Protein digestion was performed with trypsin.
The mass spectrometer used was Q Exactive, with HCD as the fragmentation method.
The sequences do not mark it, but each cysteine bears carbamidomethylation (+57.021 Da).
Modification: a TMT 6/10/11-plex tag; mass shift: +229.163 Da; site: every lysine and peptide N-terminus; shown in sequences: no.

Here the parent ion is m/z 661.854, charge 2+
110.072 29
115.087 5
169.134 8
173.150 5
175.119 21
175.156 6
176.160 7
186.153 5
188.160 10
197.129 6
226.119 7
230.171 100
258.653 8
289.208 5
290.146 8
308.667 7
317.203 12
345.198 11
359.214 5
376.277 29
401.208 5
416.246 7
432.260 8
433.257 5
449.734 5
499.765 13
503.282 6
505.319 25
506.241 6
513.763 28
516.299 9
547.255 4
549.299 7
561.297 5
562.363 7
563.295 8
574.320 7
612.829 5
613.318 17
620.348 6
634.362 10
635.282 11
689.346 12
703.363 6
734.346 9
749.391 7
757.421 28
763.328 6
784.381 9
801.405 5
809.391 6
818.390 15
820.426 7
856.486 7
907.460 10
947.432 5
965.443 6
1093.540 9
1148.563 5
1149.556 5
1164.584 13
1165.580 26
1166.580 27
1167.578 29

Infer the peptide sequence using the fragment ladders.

The 2+ precursor ion, m/z 661.854, has neutral mass 1321.693 Da.

y series from the C-terminal end, starting value H2O + H+ (19.018):
y1 376.277: +357.259 = K(+229.16)
y2 505.319: +129.042 = E
y3 620.348: +115.029 = D
y4 749.391: +129.043 = E
y5 820.426: +71.035 = A
From the final y ion to the whole peptide (MH+): 502.27 = a mass that would fit C(+57.02) + L/I, or S + W, after taking off the terminal +229.16

The b-ion series, read from the N-terminus, with a start of 1.007 (one proton):
b1 317.203: +316.196 = S with the terminal +229.16
b2 503.282: +186.079 = W
b3 574.320: +71.038 = A
b4 703.363: +129.043 = E
b5 818.390: +115.027 = D
b6 947.432: +129.042 = E
From the final b ion to the whole peptide (MH+ minus water): 357.26 = K(+229.16)

Assigned peptide SWAEDEK, theoretical mass 1321.692 Da.

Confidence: 98%
Fragment annotation:
- whole tag, 230.171
- y1, 376.277
- y2, 505.319
- b5, 818.390
- b1, 317.203
- b3, 574.320
- y5, 820.426
- y4, 749.391
- b2, 503.282
- y3, 620.348
- b4, 703.363
- b6, 947.432
- a1, 289.208
Probable co-eluting peptide: DRDGQPQVVPVEGSLR, charge 3, m/z 661.03; its peaks: y1 175.119, y4 432.260, y5 561.297, y7 757.421, b5 801.405, y8 856.486